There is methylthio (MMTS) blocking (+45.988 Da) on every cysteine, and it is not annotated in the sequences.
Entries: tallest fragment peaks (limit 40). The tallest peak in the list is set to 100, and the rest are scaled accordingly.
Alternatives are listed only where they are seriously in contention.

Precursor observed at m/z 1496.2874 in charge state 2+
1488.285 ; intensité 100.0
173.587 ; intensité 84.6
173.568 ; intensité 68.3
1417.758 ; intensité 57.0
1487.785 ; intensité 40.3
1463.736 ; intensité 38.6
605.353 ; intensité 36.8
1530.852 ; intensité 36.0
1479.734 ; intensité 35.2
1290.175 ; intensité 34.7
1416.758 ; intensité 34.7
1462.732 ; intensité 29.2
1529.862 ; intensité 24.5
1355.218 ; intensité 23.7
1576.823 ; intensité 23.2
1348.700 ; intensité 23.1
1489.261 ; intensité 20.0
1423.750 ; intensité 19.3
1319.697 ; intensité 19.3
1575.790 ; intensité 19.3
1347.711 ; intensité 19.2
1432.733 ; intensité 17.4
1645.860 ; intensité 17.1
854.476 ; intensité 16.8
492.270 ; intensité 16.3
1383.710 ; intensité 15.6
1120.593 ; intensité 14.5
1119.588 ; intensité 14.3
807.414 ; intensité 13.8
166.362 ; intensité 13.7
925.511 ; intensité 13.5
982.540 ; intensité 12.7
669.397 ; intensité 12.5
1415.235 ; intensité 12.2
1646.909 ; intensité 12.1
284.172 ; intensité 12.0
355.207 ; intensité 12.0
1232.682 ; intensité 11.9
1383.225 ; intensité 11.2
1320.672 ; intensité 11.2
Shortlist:
1. KVADALANAAGHLDDLPGALSALSDLHAHK (confident, 99%)
Chemical formula: C130H211N39O42 | Calculated mass: 2990.5574 Da | Precursor error: +1.0 ppm | Share of listed intensity explained: 56% | Residues the ladder does not order: K1-A7, N8-A9, G18-L23, S24-D25, H29-K30
What each peak is:
1488.285 ; intensité 100.0 parent-NH3++ M+1
173.587 ; intensité 84.6 ?
173.568 ; intensité 68.3 ?
1417.758 ; intensité 57.0 y14+ M+1
1487.785 ; intensité 40.3 parent-NH3++
1463.736 ; intensité 38.6 b15+ M+1
605.353 ; intensité 36.8 y5+
1530.852 ; intensité 36.0 ?
1479.734 ; intensité 35.2 ?
1290.175 ; intensité 34.7 ?
1416.758 ; intensité 34.7 y14+
1462.732 ; intensité 29.2 b15+
1529.862 ; intensité 24.5 y15+
1355.218 ; intensité 23.7 ?
1576.823 ; intensité 23.2 ?
1348.700 ; intensité 23.1 ?
1489.261 ; intensité 20.0 ?
1423.750 ; intensité 19.3 y29-NH3++
1319.697 ; intensité 19.3 y13+
1575.790 ; intensité 19.3 b16+
1347.711 ; intensité 19.2 b14+
1432.733 ; intensité 17.4 ?
1645.860 ; intensité 17.1 ?
854.476 ; intensité 16.8 b9+
492.270 ; intensité 16.3 y4+
1383.710 ; intensité 15.6 ?
1120.593 ; intensité 14.5 b12+ M+1
1119.588 ; intensité 14.3 b12+
807.414 ; intensité 13.8 y7+
166.362 ; intensité 13.7 ?
925.511 ; intensité 13.5 b10+
982.540 ; intensité 12.7 b11+
669.397 ; intensité 12.5 b7+
1415.235 ; intensité 12.2 ?
1646.909 ; intensité 12.1 ?
284.172 ; intensité 12.0 y2+
355.207 ; intensité 12.0 y3+
1232.682 ; intensité 11.9 b13+
1383.225 ; intensité 11.2 ?
1320.672 ; intensité 11.2 ?

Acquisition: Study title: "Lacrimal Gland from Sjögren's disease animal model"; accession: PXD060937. Sample origin: Mus musculus. Sample conditions: material: lacrimal gland; strain: NOR/LtJ (NOD-derived); health: Sjögren's disease model (dry eye); time: 38 weeks of age; extract: urea lysate, S-Trap tryptic digest. Enzyme used for proteolysis: trypsin. Acquired on Orbitrap Fusion ETD with HCD.